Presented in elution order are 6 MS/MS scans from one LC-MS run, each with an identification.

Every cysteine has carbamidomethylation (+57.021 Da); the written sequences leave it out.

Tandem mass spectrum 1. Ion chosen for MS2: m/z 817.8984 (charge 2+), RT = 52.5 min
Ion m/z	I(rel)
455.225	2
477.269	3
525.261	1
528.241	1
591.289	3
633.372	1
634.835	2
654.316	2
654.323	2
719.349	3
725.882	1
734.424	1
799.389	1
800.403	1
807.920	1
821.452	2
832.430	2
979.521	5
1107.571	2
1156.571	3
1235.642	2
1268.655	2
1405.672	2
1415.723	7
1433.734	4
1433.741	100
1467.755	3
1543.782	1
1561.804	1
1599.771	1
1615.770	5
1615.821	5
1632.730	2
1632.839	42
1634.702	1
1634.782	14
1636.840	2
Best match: TQQSTQEIQGMIDR - probable
Modified residues: none
Elemental formula: C65H111N21O26S
Bond coverage: 4 of 13
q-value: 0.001
Stretches of unproven order: T1-Q2, Q3-E7, G10-R14
Peak assignments: precursor at 1634.78, y5 at 591.29, y6 at 719.35, y12 at 1405.67, y7 at 832.43, b5-H2O at 528.24

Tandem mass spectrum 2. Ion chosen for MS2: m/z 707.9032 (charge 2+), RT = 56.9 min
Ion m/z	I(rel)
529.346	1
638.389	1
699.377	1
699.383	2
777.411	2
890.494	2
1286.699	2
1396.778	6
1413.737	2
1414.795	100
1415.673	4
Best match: KPDALIESVSLSR - probable
Modified residues: none
Elemental formula: C61H107N17O21
Bond coverage: 3 of 12
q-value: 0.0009
Stretches of unproven order: P2-L5, E7-R13
Peak assignments: precursor at 1414.80, y12 at 1286.70, y7 at 777.41, y8 at 890.49, precursor-NH3(2+) at 699.38, b6 at 638.39

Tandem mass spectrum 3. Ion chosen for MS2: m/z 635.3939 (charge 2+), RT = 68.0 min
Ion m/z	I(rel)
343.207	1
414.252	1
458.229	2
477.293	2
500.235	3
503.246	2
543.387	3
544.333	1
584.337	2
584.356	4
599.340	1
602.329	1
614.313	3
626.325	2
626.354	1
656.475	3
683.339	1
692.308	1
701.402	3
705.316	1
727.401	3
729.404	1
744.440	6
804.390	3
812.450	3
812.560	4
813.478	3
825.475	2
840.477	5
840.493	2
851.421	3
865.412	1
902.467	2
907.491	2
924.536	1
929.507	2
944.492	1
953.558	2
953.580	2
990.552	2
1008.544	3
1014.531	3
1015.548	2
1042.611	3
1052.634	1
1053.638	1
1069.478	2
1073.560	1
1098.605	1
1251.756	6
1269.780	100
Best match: KVDDGVLLLVAK - probable
Modified residues: none
Elemental formula: C58H104N14O17
Bond coverage: 7 of 11
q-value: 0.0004
Stretches of unproven order: K1-V2, G5-V6, A11-K12
Peak assignments: precursor at 1269.78, b8 at 840.48, y8 at 812.56, b6 at 614.31, y6 at 656.48, y10 at 1042.61, b7 at 727.40, y5 at 543.39, b9 at 953.56, b9(2+) at 477.29, b4 at 458.23, b10 isotope at 1053.64, b10 at 1052.63

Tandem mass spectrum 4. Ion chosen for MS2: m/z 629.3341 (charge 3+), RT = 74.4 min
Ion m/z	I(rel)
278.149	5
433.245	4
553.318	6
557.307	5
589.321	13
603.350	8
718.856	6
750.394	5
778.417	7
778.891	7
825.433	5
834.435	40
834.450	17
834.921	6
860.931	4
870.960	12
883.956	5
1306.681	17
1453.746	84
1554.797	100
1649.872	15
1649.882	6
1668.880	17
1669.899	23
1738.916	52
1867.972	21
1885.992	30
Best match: FALTFERPGTYSVELR - probable
Modified residues: none
Elemental formula: C87H132N22O25
Bond coverage: 7 of 15
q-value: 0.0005
Stretches of unproven order: R7-Y11, S12-R16
Peak assignments: y13 at 1554.80, y12 at 1453.75, y15 at 1738.92, y14(2+) at 834.44, precursor at 1885.99, y11 at 1306.68, y14-H2O at 1649.87, y10(2+) at 589.32, y5 at 603.35, y12-NH3(2+) at 718.86, y14-H2O(2+) at 825.43, b4 at 433.25

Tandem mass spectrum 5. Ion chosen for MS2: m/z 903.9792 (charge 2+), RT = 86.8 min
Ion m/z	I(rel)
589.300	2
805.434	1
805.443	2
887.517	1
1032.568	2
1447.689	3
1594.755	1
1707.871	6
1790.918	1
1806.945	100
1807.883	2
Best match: VPSTGFWNITIDTVTR - probable
Modified residues: none
Elemental formula: C82H127N21O25
Bond coverage: 4 of 15
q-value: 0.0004
Stretches of unproven order: P2-F6, N8-I9, T10-R16
Peak assignments: precursor at 1806.95, y15 at 1707.87, b6 at 589.30, y7 at 805.44, y9 at 1032.57

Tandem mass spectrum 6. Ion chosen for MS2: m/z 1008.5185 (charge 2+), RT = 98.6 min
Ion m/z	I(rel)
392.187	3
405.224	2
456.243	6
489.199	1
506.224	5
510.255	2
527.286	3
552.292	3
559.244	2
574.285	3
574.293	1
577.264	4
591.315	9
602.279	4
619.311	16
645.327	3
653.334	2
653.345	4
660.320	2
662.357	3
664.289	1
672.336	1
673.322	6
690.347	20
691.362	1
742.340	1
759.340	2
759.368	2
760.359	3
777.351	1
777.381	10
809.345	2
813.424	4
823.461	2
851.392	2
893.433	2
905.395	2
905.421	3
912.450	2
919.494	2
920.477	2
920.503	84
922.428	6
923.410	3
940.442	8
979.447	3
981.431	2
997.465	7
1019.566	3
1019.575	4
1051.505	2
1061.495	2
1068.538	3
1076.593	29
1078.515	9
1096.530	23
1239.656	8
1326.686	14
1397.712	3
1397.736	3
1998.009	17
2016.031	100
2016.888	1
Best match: YDLNLASYGVPGLTFMVR - confident
Modified residues: none
Elemental formula: C93H142N22O26S
Bond coverage: 11 of 17
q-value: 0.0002
Stretches of unproven order: Y1-L3, P11-L13, M16-R18
Peak assignments: precursor at 2016.03, y8 at 920.50, y10 at 1076.59, b10 at 1096.53, b6 at 690.35, b5 at 619.31, y12 at 1326.69, b7 at 777.38, b10-H2O at 1078.52, a5 at 591.32, y11 at 1239.66, b8 at 940.44, b9 at 997.47, b8-H2O at 922.43, DLNL internal at 456.24, b6-NH3 at 673.32, b4 at 506.22, y5 at 653.35, b5-NH3 at 602.28, y9 at 1019.57, y13 at 1397.74, b8-NH3 at 923.41, a10 at 1068.54, b9-H2O at 979.45, b7-NH3 at 760.36, b3 at 392.19, y4 at 552.29, y3 at 405.22, b7-H2O at 759.37, a8 at 912.45, b6-H2O at 672.34, b4-NH3 at 489.20

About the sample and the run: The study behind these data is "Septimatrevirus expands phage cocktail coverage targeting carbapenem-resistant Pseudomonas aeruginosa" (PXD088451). Septimatrevirus and Pbunavirus phages were isolated and characterized for host range against carbapenem-resistant Pseudomonas aeruginosa, cytotoxicity and cocktail stability. Proteomics was used to characterize a purified phage preparation (virion proteins); a single run is deposited. The digestion used trypsin. The data come from timsTOF HT.